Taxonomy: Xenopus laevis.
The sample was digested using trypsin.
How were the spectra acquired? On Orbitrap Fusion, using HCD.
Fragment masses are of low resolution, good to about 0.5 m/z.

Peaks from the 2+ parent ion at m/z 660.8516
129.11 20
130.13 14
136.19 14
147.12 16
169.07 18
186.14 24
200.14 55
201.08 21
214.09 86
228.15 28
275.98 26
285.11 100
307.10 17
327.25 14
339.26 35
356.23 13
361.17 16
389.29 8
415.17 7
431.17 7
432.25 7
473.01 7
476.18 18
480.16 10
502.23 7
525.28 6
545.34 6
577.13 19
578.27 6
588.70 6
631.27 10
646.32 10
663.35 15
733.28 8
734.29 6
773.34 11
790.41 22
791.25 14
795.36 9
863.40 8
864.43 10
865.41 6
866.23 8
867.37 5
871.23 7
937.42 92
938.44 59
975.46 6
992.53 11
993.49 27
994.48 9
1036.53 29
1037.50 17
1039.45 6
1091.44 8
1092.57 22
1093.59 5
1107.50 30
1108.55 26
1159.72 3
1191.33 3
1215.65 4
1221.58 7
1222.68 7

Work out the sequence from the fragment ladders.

Precursor neutral mass is 1319.689 Da (m/z 660.8516, charge state 2+).

Reading the y ions from the C-terminus, with water plus a proton (19.018) as the start:
y1 147.12: +128.10 = K/Q
y3 361.17: +214.05 = perhaps D + V, or L/I + T (order unknown)
y4 476.18: +115.01 = D
y6 790.41: +314.23 = perhaps K/Q + W (order unknown)
y7 937.42: +147.01 = F
y8 1036.53: +99.11 = V
y9 1107.50: +70.97 = A
y10 1221.58: +114.08 = N
Going from the last y ion to the whole peptide (MH+): 99.12 = V

With a proton (1.007) as the starting point, the b ladder from the N-terminus reads:
b2 214.09: +213.08 = perhaps G + R, or N + V (order unknown)
b3 285.11: +71.02 = A

Partial sequence: VNAVF<gap 314.23>D<gap 214.05>(K/Q).

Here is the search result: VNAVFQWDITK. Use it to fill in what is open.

- QW: calculated 314.138, observed 314.23
- IT: calculated 214.132, observed 214.05
Its calculated mass is 1319.687 Da, and the precursor gives 1319.689.

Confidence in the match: confident
Explained peaks:
129.11 y(1)-H2O
147.12 y(1)
186.14 a(2)
214.09 b(2)
285.11 b(3)
356.23 a(4)
361.17 y(3)
476.18 y(4)
545.34 y(9)-H2O++
631.27 a(6)
773.34 y(6)-NH3
790.41 y(6)
791.25 y(6) iso1
937.42 y(7)
938.44 y(7) iso1
1036.53 y(8)
1037.50 y(8) iso1
1107.50 y(9)
1108.55 y(9) iso1
1221.58 y(10)